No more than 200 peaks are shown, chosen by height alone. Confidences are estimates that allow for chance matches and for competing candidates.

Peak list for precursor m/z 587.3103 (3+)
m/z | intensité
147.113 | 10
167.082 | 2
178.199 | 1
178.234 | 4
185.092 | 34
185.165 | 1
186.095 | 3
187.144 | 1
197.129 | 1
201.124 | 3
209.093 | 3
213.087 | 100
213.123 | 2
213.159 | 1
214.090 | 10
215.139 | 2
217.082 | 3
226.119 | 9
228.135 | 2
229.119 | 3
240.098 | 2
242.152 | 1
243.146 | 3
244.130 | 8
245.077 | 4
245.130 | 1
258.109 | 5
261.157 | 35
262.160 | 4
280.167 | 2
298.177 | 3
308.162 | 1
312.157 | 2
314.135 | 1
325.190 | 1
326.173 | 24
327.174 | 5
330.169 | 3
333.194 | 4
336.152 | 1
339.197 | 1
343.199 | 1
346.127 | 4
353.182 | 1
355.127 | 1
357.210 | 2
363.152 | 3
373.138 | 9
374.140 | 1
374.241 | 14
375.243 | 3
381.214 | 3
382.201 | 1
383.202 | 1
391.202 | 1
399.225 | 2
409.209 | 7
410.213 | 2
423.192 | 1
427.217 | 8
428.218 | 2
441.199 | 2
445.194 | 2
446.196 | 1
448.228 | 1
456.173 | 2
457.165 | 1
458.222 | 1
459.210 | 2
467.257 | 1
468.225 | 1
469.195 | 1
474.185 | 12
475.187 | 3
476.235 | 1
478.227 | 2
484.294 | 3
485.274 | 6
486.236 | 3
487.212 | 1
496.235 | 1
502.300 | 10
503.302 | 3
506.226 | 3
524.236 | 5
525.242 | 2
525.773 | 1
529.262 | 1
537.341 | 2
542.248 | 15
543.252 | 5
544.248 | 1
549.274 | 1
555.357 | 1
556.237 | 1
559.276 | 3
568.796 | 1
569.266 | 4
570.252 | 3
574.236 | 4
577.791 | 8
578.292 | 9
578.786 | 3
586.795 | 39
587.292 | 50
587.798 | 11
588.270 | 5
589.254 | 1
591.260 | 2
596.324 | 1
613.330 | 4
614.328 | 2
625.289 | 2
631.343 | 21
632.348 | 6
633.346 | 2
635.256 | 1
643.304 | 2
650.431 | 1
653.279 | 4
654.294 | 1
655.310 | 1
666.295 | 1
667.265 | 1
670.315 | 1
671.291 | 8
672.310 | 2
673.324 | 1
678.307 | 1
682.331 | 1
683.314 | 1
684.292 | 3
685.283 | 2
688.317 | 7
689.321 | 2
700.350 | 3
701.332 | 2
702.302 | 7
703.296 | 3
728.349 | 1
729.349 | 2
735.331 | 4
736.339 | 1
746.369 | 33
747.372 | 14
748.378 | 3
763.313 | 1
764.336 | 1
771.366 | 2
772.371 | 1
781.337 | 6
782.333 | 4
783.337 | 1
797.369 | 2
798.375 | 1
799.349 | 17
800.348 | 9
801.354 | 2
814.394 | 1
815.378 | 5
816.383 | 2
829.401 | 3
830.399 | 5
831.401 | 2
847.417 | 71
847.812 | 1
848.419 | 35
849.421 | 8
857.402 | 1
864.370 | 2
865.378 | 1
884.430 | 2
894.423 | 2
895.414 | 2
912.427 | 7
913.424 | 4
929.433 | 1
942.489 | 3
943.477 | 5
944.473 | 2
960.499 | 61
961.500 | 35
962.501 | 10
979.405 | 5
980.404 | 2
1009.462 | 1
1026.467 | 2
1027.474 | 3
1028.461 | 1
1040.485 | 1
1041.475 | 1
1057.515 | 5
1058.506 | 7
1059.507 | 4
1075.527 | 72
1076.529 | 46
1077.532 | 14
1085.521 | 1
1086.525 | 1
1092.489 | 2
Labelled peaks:
147.113 y1
979.405 y8
735.331 y6
333.194 y2
864.370 y7
980.404 y8+i
537.341 b6-18
1092.489 y9
736.339 y6+i
185.165 a2
549.274 y4
865.378 y7+i
448.228 y3
213.159 b2
555.357 b6
678.307 y5
650.431 b7-18
Rank 1: VLGTLALLDEGETDWK
P(correct): 0.90
Modified residues: none
Precursor error: +2.9 ppm
Share of listed intensity explained: 3%
Bonds covered: 11 of 15
Source protein: Uncharacterized protein (I4F81_012472, A0ACC3CIR9)
Position in protein: 206-221
Neutral mass: 1758.909 Da
Stretches of unproven order: V1-L2, G3-A6

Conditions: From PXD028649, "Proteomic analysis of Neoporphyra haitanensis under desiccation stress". Organism(s): Pyropia haitanensis. Recorded for this sample: material: thalli; treatment: hydrated (control). The digesting enzyme was trypsin. Instrument used: Orbitrap Fusion Lumos. Fragmentation used: HCD.